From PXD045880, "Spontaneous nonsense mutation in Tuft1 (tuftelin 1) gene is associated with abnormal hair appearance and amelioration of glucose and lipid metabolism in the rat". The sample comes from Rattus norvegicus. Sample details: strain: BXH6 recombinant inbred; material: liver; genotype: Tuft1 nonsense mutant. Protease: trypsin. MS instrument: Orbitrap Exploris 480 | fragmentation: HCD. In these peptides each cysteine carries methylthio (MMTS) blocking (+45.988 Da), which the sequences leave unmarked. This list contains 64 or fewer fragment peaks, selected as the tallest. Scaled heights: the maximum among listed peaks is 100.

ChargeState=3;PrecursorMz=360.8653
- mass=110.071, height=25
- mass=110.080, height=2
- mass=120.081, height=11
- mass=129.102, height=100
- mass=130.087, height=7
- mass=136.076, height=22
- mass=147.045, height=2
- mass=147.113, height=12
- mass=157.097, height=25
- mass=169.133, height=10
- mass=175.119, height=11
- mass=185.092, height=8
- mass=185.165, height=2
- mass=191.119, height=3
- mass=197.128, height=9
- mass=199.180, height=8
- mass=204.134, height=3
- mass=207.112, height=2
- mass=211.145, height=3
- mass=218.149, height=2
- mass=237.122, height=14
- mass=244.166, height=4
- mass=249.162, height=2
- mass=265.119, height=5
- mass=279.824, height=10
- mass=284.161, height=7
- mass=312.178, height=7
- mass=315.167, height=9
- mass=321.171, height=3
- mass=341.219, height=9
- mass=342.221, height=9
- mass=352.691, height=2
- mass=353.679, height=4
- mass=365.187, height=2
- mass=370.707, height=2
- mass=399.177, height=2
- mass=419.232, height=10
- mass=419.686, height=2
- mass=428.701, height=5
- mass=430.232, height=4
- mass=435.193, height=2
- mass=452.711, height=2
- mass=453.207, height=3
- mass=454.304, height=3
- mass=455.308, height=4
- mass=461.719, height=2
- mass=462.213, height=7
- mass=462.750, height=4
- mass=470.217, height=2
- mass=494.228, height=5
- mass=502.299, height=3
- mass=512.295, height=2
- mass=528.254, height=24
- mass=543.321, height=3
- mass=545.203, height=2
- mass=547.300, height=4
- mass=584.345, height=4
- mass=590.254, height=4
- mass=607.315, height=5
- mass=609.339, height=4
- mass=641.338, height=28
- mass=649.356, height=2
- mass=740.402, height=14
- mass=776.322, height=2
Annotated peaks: y1 +R at 175.119; y2 +H at 312.178; y4 +SE at 528.254; y5 +I at 641.338; y5(2+) at 321.171; y6 +V at 740.402; y6(2+) at 370.707; y7(2+) +P at 419.232; y7(3+) at 279.824; y8(2+) +S at 462.750; b2 +GV at 157.097; a2 at 129.102; int(PV-CO) at 169.133; int(SP) at 185.092; int(PV) at 197.128; int(VSP) at 284.161; immonium H at 110.071
Sequences that fit:
#1 GVSPVISEHR (confidence 99%)
Calculated mass: 1079.5724 Da
Precursor mass error: +1.6 ppm
Share of listed intensity explained: 58%
Backbone bonds with an ion: 7 of 9
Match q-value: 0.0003
Neutral mass: 1079.574 Da